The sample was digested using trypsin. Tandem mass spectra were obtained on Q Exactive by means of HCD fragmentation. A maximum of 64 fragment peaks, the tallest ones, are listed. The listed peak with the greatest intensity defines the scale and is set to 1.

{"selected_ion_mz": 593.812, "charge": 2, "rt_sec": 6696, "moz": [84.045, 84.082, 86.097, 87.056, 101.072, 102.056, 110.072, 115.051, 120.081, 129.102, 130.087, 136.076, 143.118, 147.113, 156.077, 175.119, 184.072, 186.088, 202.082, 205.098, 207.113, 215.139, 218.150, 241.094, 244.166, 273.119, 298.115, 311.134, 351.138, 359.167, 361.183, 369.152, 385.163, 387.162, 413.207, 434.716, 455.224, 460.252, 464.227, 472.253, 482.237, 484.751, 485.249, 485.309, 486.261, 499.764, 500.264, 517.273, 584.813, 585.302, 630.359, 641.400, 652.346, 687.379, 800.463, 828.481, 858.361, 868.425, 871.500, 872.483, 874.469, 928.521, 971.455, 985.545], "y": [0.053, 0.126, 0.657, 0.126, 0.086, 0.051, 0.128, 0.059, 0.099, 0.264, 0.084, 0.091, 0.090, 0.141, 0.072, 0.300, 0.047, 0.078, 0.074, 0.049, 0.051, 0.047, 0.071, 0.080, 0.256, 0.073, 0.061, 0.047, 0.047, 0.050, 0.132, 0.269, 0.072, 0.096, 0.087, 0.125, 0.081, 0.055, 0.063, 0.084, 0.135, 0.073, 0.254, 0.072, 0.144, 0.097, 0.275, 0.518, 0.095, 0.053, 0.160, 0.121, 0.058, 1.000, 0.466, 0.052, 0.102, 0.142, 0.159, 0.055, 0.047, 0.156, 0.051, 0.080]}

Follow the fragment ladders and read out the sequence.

A precursor at m/z 593.812 with charge 2+ means a neutral mass of 1185.609 Da.

y ladder as read from the C-terminus, with water plus a proton (19.018) as the base:
y1 175.119: +156.101 = R
y 361.183: +186.064 = a gap (could be W, or A + D, or E + G, in either order)
y 460.252: +99.069 = V
y 517.273: +57.021 = G
y 630.359: +113.086 = L/I
y 687.379: +57.020 = G
y 800.463: +113.084 = L/I
y 871.500: +71.037 = A
y 928.521: +57.021 = G
y 985.545: +57.024 = G
From: last y ion; to: whole peptide (MH+); difference: 201.07 = a gap (could be N + S, in either order)

b-ion series, N-terminus onward, starting at 1.007 (a proton):
b 115.051: +114.044 = a mass that would fit N, or G + G
b 202.082: +87.031 = S
b 387.162: +185.080 = a gap (could be A + N, or G + Q, in either order)

From these steps alone: [gap 114.044]SGGALGLGV[gap 186.064]R. Read L as L or I.

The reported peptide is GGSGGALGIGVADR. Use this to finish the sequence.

- GG: calculated 114.043, observed 114.044
- AD: calculated 186.064, observed 186.064
Whole peptide: calculated 1185.610 Da, measured 1185.609.

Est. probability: 0.99
Marked peaks: 86.097 -> imm L/I, 87.056 -> a2, 115.051 -> b2, 175.119 -> y1, 184.072 -> b3-H2O, 186.088 -> int GGA, 202.082 -> b3, 241.094 -> b4-H2O, 273.119 -> y2-NH3, 298.115 -> b5-H2O, 359.167 -> a6, 361.183 -> y3, 369.152 -> b6-H2O, 387.162 -> b6, 460.252 -> y4, 482.237 -> b7-H2O, 517.273 -> y5, 584.813 -> parent-H2O++, 585.302 -> parent-NH3++, 630.359 -> y6, 652.346 -> b9-H2O, 687.379 -> y7, 800.463 -> y8, 871.500 -> y9, 928.521 -> y10, 985.545 -> y11